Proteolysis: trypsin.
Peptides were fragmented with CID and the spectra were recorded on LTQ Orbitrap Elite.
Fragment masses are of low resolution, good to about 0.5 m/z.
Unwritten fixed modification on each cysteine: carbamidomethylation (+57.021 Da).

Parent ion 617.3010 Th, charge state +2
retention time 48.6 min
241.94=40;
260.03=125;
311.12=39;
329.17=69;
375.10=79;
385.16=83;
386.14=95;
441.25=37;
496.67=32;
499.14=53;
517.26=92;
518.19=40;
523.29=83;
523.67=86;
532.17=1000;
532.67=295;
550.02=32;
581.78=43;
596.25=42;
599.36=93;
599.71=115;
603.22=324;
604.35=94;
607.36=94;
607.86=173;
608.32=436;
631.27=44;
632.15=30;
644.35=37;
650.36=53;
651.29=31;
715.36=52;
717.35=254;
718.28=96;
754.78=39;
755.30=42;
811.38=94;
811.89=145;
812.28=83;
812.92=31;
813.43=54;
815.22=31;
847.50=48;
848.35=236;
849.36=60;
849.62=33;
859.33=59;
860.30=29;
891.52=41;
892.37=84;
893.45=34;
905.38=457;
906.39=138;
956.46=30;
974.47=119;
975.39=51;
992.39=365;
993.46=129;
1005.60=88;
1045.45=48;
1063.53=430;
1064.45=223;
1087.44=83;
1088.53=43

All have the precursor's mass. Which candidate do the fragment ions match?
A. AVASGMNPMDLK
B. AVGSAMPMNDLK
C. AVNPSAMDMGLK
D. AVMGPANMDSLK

A: AVASGMNPMDLK.

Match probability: 99%
Labelled peaks: y2 = 260.03; b4-H2O = 311.12; b4 = 329.17; y3 = 375.10; b5 = 386.14; y9(2+) = 496.67; b6-H2O = 499.14; b6 = 517.26; b6 M+1 = 518.19; y10-H2O(2+) = 523.29; y10(2+) = 532.17; y11(2+) = 581.78; y5 = 603.22; y5 M+1 = 604.35; precursor-H2O(2+) = 608.32; b7 = 631.27; y6 = 717.35; y6 M+1 = 718.28; y7 = 848.35; y7 M+1 = 849.36; b9 = 859.33; b9 M+1 = 860.30; y8 = 905.38; y8 M+1 = 906.39; b10-H2O = 956.46; b10 or y9-H2O = 974.47; y9 = 992.39; y9 M+1 = 993.46; y10-H2O = 1045.45; y10 = 1063.53; y10 M+1 = 1064.45; b11 = 1087.44; b11 M+1 = 1088.53